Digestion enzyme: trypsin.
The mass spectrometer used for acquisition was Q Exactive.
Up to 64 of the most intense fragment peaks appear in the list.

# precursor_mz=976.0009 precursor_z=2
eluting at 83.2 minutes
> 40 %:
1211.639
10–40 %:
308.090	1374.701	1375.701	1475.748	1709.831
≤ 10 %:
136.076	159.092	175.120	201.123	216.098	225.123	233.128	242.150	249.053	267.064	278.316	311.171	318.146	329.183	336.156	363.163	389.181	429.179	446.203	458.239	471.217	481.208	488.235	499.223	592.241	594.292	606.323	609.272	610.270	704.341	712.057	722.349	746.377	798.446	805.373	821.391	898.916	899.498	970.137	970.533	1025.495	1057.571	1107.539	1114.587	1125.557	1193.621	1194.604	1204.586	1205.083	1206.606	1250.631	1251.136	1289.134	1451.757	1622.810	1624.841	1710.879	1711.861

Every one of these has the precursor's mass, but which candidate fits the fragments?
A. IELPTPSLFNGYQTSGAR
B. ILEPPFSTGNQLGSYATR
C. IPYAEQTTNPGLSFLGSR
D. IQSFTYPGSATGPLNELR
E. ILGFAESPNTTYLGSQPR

IQSFTYPGSATGPLNELR, option D. b and y ions matched to peaks: 1 for A, 1 for B, 1 for C, 14 for D and 1 for E.

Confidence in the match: 99%
Fragment matches: y1 at 175.120 | y7 at 798.446 | y8 at 899.498 | y9 at 970.533 | y10 at 1057.571 | y11 at 1114.587 | y12 at 1211.639 | y12(2+) at 606.323 | y13 at 1374.701 | y14 at 1475.748 | y15 at 1622.810 | y16 at 1709.831 | b2 at 242.150 | b3 at 329.183 | y12-H2O at 1193.621 | y12-NH3 at 1194.604 | b2-NH3 at 225.123 | b3-H2O at 311.171 | b4-H2O at 458.239 | b6-H2O at 722.349 | int. QS at 216.098 | int. YPG at 318.146 | int. SFT at 336.156 | int. PGSATG at 471.217 | imm Y at 136.076 | y13 M+1 at 1375.701